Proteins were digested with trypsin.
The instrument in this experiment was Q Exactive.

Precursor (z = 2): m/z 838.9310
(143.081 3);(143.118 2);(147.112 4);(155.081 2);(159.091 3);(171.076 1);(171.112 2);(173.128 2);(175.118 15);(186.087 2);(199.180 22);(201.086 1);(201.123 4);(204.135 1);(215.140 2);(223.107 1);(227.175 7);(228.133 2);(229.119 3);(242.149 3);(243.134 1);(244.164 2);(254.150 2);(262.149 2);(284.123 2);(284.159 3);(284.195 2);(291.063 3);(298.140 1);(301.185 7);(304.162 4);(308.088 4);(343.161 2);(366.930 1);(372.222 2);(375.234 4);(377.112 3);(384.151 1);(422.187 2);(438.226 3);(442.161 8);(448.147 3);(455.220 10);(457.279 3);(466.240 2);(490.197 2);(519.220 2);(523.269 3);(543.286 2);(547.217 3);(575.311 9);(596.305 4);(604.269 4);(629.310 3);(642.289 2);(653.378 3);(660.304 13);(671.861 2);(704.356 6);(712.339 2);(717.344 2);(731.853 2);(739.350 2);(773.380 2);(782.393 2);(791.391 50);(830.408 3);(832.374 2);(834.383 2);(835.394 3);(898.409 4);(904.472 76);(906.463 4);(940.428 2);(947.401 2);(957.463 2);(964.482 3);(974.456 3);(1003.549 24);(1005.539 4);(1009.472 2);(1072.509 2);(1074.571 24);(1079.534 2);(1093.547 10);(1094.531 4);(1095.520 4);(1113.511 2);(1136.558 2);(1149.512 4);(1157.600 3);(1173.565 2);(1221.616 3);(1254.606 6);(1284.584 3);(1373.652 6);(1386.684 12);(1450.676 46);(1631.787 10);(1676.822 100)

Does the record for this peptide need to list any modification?
Yes, it has oxidation on M6.

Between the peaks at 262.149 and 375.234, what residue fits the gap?
For a gap of 113.085, the match is leucine or isoleucine (L/I), with residue mass 113.084.

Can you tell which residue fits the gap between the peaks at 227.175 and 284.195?
They sit 57.020 apart, and that matches glycine (G) (residue mass 57.021).

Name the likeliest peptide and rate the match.
IIGGDM[+15.9949]AVLSEAELSR
Match probability: 99%
Other possibilities: none in contention

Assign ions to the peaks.
143.118 (internal IG-CO); 171.112 (internal IG); 173.128 (internal LS-CO); 175.118 (y1); 199.180 (a2); 201.086 (internal EA); 201.123 (internal LS); 215.140 (internal EL-CO); 227.175 (b2); 228.133 (internal IGG); 243.134 (internal EL); 262.149 (y2); 284.195 (b3); 343.161 (internal IGGD); 375.234 (y3); 377.112 (internal GGDM[+15.9949]); 438.226 (b5-H2O); 575.311 (y5); 660.304 (y12-NH3 2+); 704.356 (y6); 717.344 (y14-NH3 2+); 773.380 (b8); 782.393 (y15 2+); 791.391 (y7); 830.408 (parent-NH3 2+); 904.472 (y8); 1003.549 (y9); 1074.571 (y10); 1173.565 (b12); 1221.616 (y11); 1386.684 (y14-CH4SO); 1450.676 (y14)